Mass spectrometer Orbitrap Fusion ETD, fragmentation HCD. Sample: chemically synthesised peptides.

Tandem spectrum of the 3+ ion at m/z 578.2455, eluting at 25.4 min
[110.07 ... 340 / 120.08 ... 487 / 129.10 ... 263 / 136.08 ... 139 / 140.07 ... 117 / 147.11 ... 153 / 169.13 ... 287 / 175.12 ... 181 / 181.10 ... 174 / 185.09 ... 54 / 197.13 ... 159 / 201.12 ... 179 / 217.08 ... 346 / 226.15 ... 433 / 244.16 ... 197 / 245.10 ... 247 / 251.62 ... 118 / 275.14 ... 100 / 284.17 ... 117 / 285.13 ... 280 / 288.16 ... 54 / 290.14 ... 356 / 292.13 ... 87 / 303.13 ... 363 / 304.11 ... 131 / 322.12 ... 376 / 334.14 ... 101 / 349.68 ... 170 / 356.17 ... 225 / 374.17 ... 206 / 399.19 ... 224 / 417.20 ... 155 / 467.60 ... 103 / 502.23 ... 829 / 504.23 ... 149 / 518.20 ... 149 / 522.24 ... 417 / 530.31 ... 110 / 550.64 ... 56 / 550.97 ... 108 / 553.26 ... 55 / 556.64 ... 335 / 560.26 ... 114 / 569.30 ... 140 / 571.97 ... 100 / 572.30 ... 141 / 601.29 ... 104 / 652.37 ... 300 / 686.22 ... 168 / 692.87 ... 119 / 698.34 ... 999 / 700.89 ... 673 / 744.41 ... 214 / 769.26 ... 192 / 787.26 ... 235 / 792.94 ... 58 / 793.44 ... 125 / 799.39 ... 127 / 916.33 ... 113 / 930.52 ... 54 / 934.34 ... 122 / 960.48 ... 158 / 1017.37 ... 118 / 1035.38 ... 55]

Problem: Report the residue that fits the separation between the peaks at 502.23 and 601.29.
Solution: gap=99.06; residue=valine (V); residue mass=99.07

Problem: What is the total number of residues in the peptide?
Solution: Its length is 15 residues.

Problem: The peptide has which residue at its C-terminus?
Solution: R = arginine.

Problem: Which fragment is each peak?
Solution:
175.12  y1+
290.14  y2+
502.23  y4+
251.62  y4++
601.29  y5+
698.34  y6+
349.68  y6++
799.39  y7+
686.22  b6+
787.26  b7+
934.34  b8+
1035.38  b9+
518.20  b9++
769.26  b7-H2O+
916.33  b8-H2O+
1017.37  b9-H2O+
110.07  Imm-H
120.08  Imm-F

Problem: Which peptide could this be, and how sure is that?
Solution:
1) DSHC[Carbamidomethyl]GETFTPVPDDR (0.99)

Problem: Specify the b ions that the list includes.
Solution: b6, b7, b8 and b9.